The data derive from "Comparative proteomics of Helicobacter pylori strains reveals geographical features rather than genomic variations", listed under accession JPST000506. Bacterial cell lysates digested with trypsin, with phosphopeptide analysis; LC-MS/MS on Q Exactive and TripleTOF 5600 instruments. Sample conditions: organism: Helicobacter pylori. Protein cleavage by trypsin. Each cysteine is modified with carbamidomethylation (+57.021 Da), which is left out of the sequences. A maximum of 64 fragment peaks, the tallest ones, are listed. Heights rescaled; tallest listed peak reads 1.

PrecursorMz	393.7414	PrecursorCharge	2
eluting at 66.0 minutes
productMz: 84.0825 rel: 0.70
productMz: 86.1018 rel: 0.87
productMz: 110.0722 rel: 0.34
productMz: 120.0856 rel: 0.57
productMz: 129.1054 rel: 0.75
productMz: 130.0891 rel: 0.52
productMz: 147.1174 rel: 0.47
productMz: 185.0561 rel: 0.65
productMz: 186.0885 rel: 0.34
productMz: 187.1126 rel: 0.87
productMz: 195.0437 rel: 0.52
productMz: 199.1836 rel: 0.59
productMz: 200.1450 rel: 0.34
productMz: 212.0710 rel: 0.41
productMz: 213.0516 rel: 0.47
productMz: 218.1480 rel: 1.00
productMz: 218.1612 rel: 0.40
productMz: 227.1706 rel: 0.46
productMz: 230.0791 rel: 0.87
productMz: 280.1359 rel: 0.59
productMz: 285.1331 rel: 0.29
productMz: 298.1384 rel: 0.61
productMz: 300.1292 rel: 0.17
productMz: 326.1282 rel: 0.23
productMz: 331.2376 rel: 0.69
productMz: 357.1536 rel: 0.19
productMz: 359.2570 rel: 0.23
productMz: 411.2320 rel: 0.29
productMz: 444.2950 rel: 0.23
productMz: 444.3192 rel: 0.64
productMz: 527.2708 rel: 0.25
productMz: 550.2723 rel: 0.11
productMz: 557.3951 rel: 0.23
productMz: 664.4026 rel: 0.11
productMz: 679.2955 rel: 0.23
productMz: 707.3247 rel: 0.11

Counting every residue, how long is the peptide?
Peptide length = 7 residues.

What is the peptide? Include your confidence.
DNILLAK
Match probability: 98%

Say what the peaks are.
{"y2+": 218.1480, "y3+": 331.2376, "y4+": 444.3192, "y5+": 557.3951, "b2+": 230.0791, "b2-NH3+": 213.0516, "b3-NH3+": 326.1282, "Imm-K-NH3": 84.0825}

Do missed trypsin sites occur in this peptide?
There are none.